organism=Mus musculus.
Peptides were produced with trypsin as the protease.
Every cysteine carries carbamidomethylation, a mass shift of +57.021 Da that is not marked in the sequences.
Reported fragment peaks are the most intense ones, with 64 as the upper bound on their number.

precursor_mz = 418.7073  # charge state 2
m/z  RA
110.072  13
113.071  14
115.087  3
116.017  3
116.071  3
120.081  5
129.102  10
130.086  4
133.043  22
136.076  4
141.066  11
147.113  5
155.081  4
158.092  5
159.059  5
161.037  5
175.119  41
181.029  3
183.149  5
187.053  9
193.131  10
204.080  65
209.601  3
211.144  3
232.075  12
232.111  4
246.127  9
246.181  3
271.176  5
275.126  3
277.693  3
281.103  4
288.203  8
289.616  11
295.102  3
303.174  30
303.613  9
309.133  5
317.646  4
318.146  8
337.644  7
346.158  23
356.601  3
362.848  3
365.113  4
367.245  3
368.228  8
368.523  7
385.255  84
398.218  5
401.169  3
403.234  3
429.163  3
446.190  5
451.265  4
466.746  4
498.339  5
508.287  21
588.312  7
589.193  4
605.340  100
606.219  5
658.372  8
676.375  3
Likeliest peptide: CAPGYIR (99%)
Modifications: only the fixed ones
Elemental formula: C36H57N11O10S
Mass error: -1.2 ppm
Matched intensity: 49%
Backbone bonds with an ion: 6 of 6
Species: Mus musculus
Precursor neutral mass: 835.400 Da
Order taken from the database: none
Marked peaks: [(133.043, "a1+"), (136.076, "immonium Y"), (155.081, "internal PG"), (158.092, "y1-NH3+"), (175.119, "y1+"), (204.080, "a2+"), (232.075, "b2+"), (271.176, "y2-NH3+"), (288.203, "y2+"), (303.174, "y5++"), (318.146, "internal PGY"), (451.265, "y3+"), (508.287, "y4+"), (588.312, "y5-NH3+"), (605.340, "y5+"), (676.375, "y6+")]